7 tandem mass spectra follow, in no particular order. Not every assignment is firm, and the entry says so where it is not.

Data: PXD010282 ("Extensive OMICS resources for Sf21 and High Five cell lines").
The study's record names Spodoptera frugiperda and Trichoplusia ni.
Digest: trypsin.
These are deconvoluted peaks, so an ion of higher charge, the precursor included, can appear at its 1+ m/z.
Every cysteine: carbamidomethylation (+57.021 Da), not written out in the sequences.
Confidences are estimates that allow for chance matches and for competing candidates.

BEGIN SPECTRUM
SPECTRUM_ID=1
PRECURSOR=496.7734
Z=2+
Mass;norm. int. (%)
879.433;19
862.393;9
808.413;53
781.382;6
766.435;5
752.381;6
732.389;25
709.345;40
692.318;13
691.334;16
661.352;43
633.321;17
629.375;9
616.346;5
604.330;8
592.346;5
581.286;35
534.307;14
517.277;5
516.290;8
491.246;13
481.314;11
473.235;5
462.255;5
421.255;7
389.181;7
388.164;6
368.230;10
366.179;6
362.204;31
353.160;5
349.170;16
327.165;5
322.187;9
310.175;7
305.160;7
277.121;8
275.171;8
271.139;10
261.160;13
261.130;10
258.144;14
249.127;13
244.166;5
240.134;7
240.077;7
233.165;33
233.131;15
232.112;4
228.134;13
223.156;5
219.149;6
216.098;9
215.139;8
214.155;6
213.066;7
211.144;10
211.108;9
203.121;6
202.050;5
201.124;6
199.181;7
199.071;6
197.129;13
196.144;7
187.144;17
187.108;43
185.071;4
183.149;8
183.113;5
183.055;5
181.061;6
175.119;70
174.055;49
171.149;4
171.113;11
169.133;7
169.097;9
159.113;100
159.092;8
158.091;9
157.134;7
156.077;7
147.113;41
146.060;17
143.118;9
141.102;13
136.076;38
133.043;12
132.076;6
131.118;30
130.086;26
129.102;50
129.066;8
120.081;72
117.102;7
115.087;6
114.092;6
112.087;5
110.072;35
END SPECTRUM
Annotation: y1 = 147.113; b2 = 261.160; b3 = 362.204; b4 = 491.246; b5 = 604.330; b6 = 732.389; y1-H2O = 129.102; y1-NH3 = 130.086; b4-H2O = 473.235; a2 = 233.165; imm(F) = 120.081
Possible peptides: {"LFTELQNK": 0.70, "IFVGNLSDK": 0.15}

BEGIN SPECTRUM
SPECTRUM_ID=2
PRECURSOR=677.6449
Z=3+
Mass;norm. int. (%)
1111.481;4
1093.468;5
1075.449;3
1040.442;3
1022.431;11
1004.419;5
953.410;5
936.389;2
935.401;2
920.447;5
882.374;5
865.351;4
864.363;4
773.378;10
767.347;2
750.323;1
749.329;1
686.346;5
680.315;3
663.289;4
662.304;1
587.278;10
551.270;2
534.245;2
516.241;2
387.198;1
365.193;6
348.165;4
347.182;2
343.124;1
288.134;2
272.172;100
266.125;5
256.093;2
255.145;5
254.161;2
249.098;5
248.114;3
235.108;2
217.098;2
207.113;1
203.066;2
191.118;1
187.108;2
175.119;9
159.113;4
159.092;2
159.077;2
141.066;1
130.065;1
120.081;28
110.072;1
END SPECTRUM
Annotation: y1 = 175.119; y2 = 272.172; y3 = 387.198; y4 = 516.241; y5 = 587.278; y6 = 686.346; y7 = 773.378; y8 = 920.447; b2 = 266.125; b3 = 365.193; b4 = 551.270; b5 = 680.315; b6 = 767.347; b7 = 882.374; b8 = 953.410; b9 = 1040.442; b10 = 1111.481; y2-H2O = 254.161; y2-NH3 = 255.145; b2-H2O = 248.114; b2-NH3 = 249.098; b3-H2O = 347.182; b3-NH3 = 348.165; b4-NH3 = 534.245; b5-H2O = 662.304; b5-NH3 = 663.289; b6-H2O = 749.329; b6-NH3 = 750.323; b7-H2O = 864.363; b7-NH3 = 865.351; b8-H2O = 935.401; b8-NH3 = 936.389; b9-H2O = 1022.431; b10-H2O = 1093.468; internal AS-H2O = 141.066; internal AS = 159.077; internal SV-CO = 159.113; internal SV = 187.108; internal SD = 203.066; internal FS-CO = 207.113; internal FS-H2O = 217.098; internal FS = 235.108; imm(H) = 110.072; imm(F) = 120.081; imm(W) = 159.092
Possible peptides: {"QHVWESDASAFSVAEDPR": 0.99}
Modified residues: none; Calculated monoisotopic mass: 2029.9130 Da; Matched intensity: 94%

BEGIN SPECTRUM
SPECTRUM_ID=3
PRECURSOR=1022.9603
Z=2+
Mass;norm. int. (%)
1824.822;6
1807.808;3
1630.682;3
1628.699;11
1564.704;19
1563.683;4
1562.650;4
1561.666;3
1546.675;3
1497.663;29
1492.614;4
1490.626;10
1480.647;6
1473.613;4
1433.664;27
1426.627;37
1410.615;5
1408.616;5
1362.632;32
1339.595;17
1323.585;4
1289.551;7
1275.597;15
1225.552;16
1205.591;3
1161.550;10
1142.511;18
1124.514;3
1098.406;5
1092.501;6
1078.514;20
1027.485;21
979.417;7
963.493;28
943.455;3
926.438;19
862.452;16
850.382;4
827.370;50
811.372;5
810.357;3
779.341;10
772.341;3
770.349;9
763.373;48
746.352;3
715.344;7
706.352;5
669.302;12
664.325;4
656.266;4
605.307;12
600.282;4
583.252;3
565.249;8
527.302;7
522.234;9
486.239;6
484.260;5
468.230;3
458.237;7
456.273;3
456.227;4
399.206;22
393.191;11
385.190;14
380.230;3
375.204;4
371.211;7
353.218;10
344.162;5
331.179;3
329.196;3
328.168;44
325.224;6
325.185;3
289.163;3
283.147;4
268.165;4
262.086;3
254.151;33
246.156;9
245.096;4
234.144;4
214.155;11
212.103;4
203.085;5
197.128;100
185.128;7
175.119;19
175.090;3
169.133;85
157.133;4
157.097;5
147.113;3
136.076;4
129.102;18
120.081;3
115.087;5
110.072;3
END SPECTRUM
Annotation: y1 = 175.119; y2 = 246.156; y3 = 393.191; y4 = 522.234; y5 = 669.302; y6 = 770.349; y7 = 827.370; y8 = 926.438; y9 = 1027.485; y10 = 1142.511; y11 = 1289.551; y13 = 1490.626; y14 = 1561.666; b2 = 157.097; b3 = 254.151; b4 = 353.218; b5 = 484.260; y4-CH4SO = 458.237; y5-CH4SO = 605.307; y6-CH4SO = 706.352; y7-CH4SO = 763.373; y9-CH4SO = 963.493; y10-CH4SO = 1078.514; y10-H2O = 1124.514; y11-CH4SO = 1225.552; y12-CH4SO = 1339.595; y13-CH4SO = 1426.627; y14-CH4SO = 1497.663; y15-CH4SO = 1628.699; y17-CH4SO = 1824.822; a2 = 129.102; a4 = 325.224; internal PVM = 328.168; internal PVMA = 399.206; internal PVMAS = 486.239; internal PVMASN = 600.282; imm(F) = 120.081
Possible peptides: {"GVPVMASNM(+15.99)DTVGTFEM(+15.99)AR": 0.99}
Modified residues: oxidation on M9 and oxidation on M17; Calculated monoisotopic mass: 2043.9064 Da; Matched intensity: 52%

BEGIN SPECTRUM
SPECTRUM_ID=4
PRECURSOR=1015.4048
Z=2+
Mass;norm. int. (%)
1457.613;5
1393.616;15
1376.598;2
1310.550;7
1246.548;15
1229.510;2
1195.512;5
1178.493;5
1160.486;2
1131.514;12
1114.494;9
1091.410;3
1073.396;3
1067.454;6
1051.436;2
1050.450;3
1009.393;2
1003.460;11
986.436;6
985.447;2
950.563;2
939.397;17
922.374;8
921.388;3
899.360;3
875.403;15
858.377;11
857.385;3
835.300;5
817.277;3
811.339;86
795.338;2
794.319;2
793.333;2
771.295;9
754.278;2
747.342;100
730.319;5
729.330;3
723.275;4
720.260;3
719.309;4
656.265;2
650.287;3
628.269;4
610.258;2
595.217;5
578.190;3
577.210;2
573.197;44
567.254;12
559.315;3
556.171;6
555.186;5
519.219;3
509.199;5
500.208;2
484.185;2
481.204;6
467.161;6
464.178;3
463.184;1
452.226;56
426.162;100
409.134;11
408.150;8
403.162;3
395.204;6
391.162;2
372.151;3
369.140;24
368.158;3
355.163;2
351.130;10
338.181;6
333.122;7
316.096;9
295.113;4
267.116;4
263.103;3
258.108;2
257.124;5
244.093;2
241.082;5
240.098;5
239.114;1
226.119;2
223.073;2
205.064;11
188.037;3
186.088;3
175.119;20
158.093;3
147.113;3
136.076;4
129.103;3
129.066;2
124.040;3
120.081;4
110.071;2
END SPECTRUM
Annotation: y1 = 175.119; y2 = 338.181; y3 = 395.204; y4 = 452.226; y5 = 567.254; y7 = 811.339; y8 = 939.397; y9 = 1067.454; y10 = 1195.512; y11 = 1310.550; y12 = 1457.613; b2 = 241.082; b3 = 369.140; b4 = 426.162; b5 = 573.197; b6 = 720.260; b7 = 835.300; b9 = 1091.410; y1-NH3 = 158.093; y6-CH4SO = 650.287; y7-CH4SO = 747.342; y7-H2O = 793.333; y7-NH3 = 794.319; y8-CH4SO = 875.403; y8-H2O = 921.388; y8-NH3 = 922.374; y9-CH4SO = 1003.460; y10-CH4SO = 1131.514; y10-NH3 = 1178.493; y11-CH4SO = 1246.548; y12-CH4SO = 1393.616; b2-H2O = 223.073; b3-H2O = 351.130; b4-H2O = 408.150; b4-NH3 = 409.134; b5-CH4SO = 509.199; b5-H2O = 555.186; b5-NH3 = 556.171; b6-CH4SO = 656.265; b7-CH4SO = 771.295; b7-H2O = 817.277; b9-H2O = 1073.396; internal QG = 186.088; internal GM(+15.99) = 205.064; internal QP = 226.119; internal EQ-H2O = 240.098; internal DQ = 244.093; internal QQ = 257.124; internal EQ = 258.108; internal FD = 263.103; internal M(+15.99)F-CO = 267.116; internal M(+15.99)F = 295.113; internal QGM(+15.99) = 333.122; internal DQQ = 372.151; internal FDQ = 391.162; internal GM(+15.99)FD = 467.161; internal DQQQ = 500.208; internal FDQQ = 519.219; imm(F) = 120.081; imm(Y) = 136.076
Possible peptides: {"(-17.03)-QEQGM(+15.99)FDQQQPM(+15.99)DGGYR": 0.99}
Modified residues: cyclisation to pyroglutamate on the N-terminus, oxidation on M5 and oxidation on M12; Calculated monoisotopic mass: 2028.7942 Da; Matched intensity: 85%

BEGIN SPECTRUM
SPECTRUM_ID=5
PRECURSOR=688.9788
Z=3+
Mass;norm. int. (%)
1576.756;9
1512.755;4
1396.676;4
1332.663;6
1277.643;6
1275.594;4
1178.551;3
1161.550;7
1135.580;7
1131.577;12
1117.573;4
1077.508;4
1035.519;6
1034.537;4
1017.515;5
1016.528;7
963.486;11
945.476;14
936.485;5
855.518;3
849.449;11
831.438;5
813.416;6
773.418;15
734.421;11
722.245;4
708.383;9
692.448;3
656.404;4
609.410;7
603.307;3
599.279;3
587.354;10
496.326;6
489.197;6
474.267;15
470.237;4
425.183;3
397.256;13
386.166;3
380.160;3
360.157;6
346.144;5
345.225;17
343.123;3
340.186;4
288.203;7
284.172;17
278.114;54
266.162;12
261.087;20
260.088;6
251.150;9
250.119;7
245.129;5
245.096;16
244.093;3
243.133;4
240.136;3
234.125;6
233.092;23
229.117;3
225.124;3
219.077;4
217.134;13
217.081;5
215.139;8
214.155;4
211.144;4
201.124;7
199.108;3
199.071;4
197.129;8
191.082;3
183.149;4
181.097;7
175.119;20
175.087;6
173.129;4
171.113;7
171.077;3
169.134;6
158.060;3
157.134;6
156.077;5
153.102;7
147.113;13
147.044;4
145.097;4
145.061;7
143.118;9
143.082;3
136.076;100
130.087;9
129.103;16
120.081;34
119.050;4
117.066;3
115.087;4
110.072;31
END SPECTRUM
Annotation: y1 = 147.113; y2 = 284.172; y3 = 397.256; y4 = 496.326; y5 = 609.410; y8 = 1034.537; y9 = 1135.580; y11 = 1396.676; b2 = 278.114; b3 = 425.183; y1-H2O = 129.103; y1-NH3 = 130.087; y2-H2O = 266.162; y6-CH4SO = 692.448; y8-H2O = 1016.528; y8-NH3 = 1017.515; y9-H2O = 1117.573; y11-CH4SO = 1332.663; y13-CH4SO = 1576.756; b2-NH3 = 261.087; a2 = 250.119; internal PM(+15.99)T = 346.144; internal PM(+15.99)TCTD = 722.245; imm(H) = 110.072; imm(F) = 120.081; imm(Y) = 136.076
Possible peptides: {"YNFPM(+15.99)TCTDYM(+15.99)LVLHK": 0.99}
Modified residues: oxidation on M5 and oxidation on M11; Calculated monoisotopic mass: 2063.9155 Da; Matched intensity: 45%

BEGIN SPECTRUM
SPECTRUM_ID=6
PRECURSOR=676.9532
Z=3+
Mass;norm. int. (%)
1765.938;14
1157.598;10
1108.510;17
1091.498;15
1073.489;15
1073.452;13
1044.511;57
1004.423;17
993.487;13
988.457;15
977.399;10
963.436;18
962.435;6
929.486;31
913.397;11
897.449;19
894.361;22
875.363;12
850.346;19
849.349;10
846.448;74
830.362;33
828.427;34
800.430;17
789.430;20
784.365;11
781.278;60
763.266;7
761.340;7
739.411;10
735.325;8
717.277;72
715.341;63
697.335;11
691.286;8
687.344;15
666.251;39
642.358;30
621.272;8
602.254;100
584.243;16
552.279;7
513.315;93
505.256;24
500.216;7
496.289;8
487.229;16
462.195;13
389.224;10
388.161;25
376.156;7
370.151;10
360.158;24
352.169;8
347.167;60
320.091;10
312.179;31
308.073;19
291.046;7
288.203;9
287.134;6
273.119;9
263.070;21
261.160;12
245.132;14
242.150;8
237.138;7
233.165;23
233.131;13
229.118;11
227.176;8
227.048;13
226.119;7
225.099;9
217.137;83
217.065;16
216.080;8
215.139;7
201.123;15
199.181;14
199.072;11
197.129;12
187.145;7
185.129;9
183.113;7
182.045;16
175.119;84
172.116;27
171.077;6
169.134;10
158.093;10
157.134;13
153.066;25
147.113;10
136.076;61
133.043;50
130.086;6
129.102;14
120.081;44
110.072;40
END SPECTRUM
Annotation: y1 = 175.119; y3 = 347.167; y4 = 462.195; y6 = 666.251; y7 = 781.278; y8 = 894.361; b3 = 388.161; b4 = 487.229; b5 = 602.254; b6 = 715.341; b7 = 828.427; b8 = 988.457; y1-NH3 = 158.093; y2-NH3 = 273.119; y7-CH4SO = 717.277; y7-H2O = 763.266; y8-CH4SO = 830.362; y9-CH4SO = 977.399; b3-H2O = 370.151; b5-H2O = 584.243; b6-H2O = 697.335; a6 = 687.344; a7 = 800.430; internal DGM(+15.99) = 320.091; internal M(+15.99)ID = 376.156; imm(H) = 110.072; imm(C(cam)) = 133.043; imm(Y) = 136.076
Possible peptides: {"YSHVDLICM(+15.99)IDGM(+15.99)DGDR": 0.99}
Modified residues: oxidation on M9 and oxidation on M13; Calculated monoisotopic mass: 2027.8387 Da; Matched intensity: 42%

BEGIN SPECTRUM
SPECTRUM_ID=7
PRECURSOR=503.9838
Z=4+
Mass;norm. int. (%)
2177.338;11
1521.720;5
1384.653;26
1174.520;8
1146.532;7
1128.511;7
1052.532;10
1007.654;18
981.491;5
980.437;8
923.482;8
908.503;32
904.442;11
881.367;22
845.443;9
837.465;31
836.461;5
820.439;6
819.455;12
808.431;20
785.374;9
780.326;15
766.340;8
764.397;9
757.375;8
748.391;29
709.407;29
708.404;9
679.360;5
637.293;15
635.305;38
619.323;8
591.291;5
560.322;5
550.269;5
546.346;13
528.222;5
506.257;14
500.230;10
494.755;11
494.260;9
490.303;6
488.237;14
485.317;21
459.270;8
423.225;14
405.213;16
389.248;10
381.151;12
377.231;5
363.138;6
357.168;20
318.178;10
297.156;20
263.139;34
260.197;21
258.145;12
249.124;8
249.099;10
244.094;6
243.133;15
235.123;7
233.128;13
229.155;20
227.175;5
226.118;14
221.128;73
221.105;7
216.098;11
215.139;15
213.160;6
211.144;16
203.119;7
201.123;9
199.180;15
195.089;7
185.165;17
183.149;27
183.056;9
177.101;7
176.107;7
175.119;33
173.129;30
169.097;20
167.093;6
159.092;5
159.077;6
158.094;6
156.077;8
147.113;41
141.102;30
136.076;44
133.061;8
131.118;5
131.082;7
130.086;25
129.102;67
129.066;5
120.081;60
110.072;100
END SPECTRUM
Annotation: y1 = 147.113; y2²⁺ = 131.082; y3 = 318.178; y4 = 405.213; y5 = 506.257; y6 = 637.293; y7 = 766.340; y8 = 881.367; y9 = 980.437; y11 = 1174.520; y13 = 1384.653; y14 = 1521.720; b2 = 249.124; y1-H2O = 129.102; y1-NH3 = 130.086; y12-H2O²⁺ = 635.305; a2 = 221.128; internal DQH = 381.151; internal FDQH = 528.222; internal PLGHVD = 619.323; imm(H) = 110.072; imm(F) = 120.081
Possible peptides: {"TFDQHPLGHVDEMTSGNK": 0.99}
Modified residues: none; Calculated monoisotopic mass: 2011.9058 Da; Matched intensity: 36%